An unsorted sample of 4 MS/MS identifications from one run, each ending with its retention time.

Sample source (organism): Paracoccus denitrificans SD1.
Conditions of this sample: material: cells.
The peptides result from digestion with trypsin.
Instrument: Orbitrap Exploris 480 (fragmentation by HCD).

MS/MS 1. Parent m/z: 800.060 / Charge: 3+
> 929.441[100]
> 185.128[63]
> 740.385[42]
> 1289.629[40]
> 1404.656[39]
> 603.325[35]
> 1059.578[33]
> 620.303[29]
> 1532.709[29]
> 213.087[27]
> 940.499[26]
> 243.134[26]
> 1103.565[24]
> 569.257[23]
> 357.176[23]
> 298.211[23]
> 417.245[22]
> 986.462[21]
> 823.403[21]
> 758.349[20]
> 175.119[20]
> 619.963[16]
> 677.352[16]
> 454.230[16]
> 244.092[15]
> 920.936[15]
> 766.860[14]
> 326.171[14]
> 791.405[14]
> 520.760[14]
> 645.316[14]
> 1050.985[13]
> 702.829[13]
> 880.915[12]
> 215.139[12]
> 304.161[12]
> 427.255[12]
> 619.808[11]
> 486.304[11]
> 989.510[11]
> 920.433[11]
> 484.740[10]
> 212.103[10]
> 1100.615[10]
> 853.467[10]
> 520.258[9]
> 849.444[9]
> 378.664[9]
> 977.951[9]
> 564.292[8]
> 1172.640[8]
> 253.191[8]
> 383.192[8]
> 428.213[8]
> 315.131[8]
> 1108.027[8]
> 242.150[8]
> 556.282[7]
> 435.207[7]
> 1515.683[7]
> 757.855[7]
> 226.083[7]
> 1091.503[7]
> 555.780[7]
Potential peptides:
- ALIENPDIQN(deam)GEYSIHWLER (99%)
Explained peaks: 175.12 (y1) | 304.16 (y2) | 417.25 (y3) | 603.33 (y4) | 740.39 (y5) | 853.47 (y6) | 940.50 (y7) | 1103.57 (y8) | 1289.63 (y10) | 645.32 (y10(2+)) | 1404.66 (y11) | 702.83 (y11(2+)) | 1532.71 (y12) | 766.86 (y12(2+)) | 823.40 (y13(2+)) | 880.92 (y14(2+)) | 929.44 (y15(2+)) | 986.46 (y16(2+)) | 1050.99 (y17(2+)) | 185.13 (b2) | 298.21 (b3) | 427.26 (b4) | 1515.68 (y12-NH3) | 757.86 (y12-H2O(2+)) | 758.35 (y12-NH3(2+)) | 920.43 (y15-H2O(2+)) | 920.94 (y15-NH3(2+)) | 977.95 (y16-NH3(2+)) | 212.10 (internal-NP) | 213.09 (internal-PD) | 215.14 (internal-IE-CO) | 226.08 (internal-EN-H2O) | 242.15 (internal-IQ) | 243.13 (internal-IE) | 244.09 (internal-EN) | 326.17 (internal-PDI) | 357.18 (internal-IEN) | 454.23 (internal-IENP) | 569.26 (internal-PDIQN(deam))
Eluted at 80.5 min

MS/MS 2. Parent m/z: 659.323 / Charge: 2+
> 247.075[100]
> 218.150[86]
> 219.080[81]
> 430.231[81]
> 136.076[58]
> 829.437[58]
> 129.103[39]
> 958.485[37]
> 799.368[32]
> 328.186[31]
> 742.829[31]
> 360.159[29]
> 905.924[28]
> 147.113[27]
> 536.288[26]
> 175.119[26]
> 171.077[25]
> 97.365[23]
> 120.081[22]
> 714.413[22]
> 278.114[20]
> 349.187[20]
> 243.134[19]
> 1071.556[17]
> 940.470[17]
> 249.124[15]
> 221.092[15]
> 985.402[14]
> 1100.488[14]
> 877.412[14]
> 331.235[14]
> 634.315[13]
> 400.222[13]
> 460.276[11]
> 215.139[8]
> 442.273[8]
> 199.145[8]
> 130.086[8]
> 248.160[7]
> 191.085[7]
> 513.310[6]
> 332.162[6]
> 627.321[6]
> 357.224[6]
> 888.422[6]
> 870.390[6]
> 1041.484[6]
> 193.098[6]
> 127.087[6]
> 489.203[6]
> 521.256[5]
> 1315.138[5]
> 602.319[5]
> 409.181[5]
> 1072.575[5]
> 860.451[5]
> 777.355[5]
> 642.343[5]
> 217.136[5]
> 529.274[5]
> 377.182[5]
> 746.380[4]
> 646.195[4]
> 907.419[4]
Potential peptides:
- DMLEN(deam)GKVPDAK (99%)
Explained peaks: 147.11 (y1) | 218.15 (y2) | 430.23 (y4) | 714.41 (y7) | 829.44 (y8) | 958.49 (y9) | 536.29 (y10(2+)) | 247.08 (b2) | 360.16 (b3) | 489.20 (b4) | 888.42 (b8) | 1100.49 (b10) | 129.10 (y1-H2O) | 130.09 (y1-NH3) | 940.47 (y9-H2O) | 219.08 (a2) | 332.16 (a3) | 215.14 (internal-LE-CO) | 243.13 (internal-LE) | 400.22 (internal-N(deam)GKV)
Eluted at 26.6 min

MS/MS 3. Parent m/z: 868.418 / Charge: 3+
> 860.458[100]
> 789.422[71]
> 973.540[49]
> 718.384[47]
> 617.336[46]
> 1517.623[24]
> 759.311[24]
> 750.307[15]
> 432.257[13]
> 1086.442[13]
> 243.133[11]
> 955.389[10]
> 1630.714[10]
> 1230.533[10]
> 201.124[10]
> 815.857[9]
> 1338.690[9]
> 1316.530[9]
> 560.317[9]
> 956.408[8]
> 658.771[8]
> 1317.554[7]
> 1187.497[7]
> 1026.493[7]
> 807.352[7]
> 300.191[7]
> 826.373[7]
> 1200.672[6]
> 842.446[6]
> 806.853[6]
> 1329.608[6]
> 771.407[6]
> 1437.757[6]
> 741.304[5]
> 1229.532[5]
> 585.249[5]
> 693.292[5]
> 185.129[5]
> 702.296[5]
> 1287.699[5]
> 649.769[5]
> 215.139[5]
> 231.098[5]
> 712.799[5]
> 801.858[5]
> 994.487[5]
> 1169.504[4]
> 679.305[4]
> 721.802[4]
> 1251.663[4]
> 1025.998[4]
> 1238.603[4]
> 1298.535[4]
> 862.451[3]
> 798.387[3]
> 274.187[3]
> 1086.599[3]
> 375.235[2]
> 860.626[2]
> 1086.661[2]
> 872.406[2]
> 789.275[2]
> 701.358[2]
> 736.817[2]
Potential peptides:
- SPIEHDFEMTESGGLLAATGQGTVR (98%)
Explained peaks: 274.19 (y2) | 375.24 (y3) | 432.26 (y4) | 560.32 (y5) | 617.34 (y6) | 718.38 (y7) | 789.42 (y8) | 860.46 (y9) | 973.54 (y10) | 1200.67 (y13) | 1287.70 (y14) | 679.31 (b6) | 826.37 (b7) | 1086.44 (b9) | 1187.50 (b10) | 1316.53 (b11) | 658.77 (b11(2+)) | 702.30 (b12(2+)) | 1517.62 (b14) | 759.31 (b14(2+)) | 1630.71 (b15) | 815.86 (b15(2+)) | 872.41 (b16(2+)) | 701.36 (y7-NH3) | 771.41 (y8-H2O) | 842.45 (y9-H2O) | 1169.50 (b10-H2O) | 585.25 (b10-H2O(2+)) | 1298.54 (b11-H2O) | 649.77 (b11-H2O(2+)) | 693.29 (b12-H2O(2+)) | 721.80 (b13-H2O(2+)) | 750.31 (b14-H2O(2+)) | 806.85 (b15-H2O(2+)) | 185.13 (internal-LA) | 201.12 (internal-TV) | 215.14 (internal-IE-CO) | 231.10 (internal-TE) | 243.13 (internal-IE) | 807.35 (b15-H2O(2+) iso1)
Eluted at 71.0 min

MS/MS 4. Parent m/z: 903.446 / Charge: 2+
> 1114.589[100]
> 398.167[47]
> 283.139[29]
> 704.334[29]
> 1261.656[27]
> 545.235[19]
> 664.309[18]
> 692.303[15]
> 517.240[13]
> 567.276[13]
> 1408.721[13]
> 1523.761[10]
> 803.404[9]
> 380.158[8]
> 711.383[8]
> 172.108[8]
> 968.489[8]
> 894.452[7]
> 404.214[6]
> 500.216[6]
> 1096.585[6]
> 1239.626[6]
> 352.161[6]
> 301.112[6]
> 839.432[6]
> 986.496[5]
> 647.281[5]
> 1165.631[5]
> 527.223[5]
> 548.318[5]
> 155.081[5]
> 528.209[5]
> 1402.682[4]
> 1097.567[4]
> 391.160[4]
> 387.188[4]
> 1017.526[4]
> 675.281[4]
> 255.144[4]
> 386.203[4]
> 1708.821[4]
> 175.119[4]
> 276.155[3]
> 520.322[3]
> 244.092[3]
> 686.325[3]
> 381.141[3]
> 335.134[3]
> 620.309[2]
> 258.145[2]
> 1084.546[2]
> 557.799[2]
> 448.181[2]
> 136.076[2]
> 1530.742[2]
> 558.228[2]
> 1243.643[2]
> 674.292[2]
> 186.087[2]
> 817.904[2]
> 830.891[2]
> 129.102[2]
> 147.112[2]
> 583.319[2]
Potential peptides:
- PGQDFFPLTVHYQEK (99%)
Explained peaks: 147.11 (y1) | 276.16 (y2) | 404.21 (y3) | 567.28 (y4) | 704.33 (y5) | 803.40 (y6) | 1017.53 (y8) | 1114.59 (y9) | 557.80 (y9(2+)) | 1261.66 (y10) | 1408.72 (y11) | 1523.76 (y12) | 1708.82 (y14) | 155.08 (b2) | 283.14 (b3) | 398.17 (b4) | 545.24 (b5) | 692.30 (b6) | 1239.63 (b11) | 620.31 (b11(2+)) | 1402.68 (b12) | 1530.74 (b13) | 129.10 (y1-H2O) | 258.15 (y2-H2O) | 386.20 (y3-H2O) | 387.19 (y3-NH3) | 686.33 (y5-H2O) | 1096.59 (y9-H2O) | 1097.57 (y9-NH3) | 1243.64 (y10-H2O) | 817.90 (y13-NH3(2+)) | 380.16 (b4-H2O) | 381.14 (b4-NH3) | 527.22 (b5-H2O) | 528.21 (b5-NH3) | 674.29 (b6-H2O) | 675.28 (b6-NH3) | 1084.55 (b10-H2O) | 255.14 (a3) | 517.24 (a5) | 664.31 (a6) | 894.45 (prec-H2O(2+)) | 186.09 (internal-GQ) | 244.09 (internal-QD) | 301.11 (internal-GQD) | 391.16 (internal-QDF) | 448.18 (internal-GQDF) | 548.32 (internal-PLTVH) | 558.23 (internal-HYQE) | 711.38 (internal-PLTVHY) | 136.08 (imm(Y))
Eluted at 66.6 min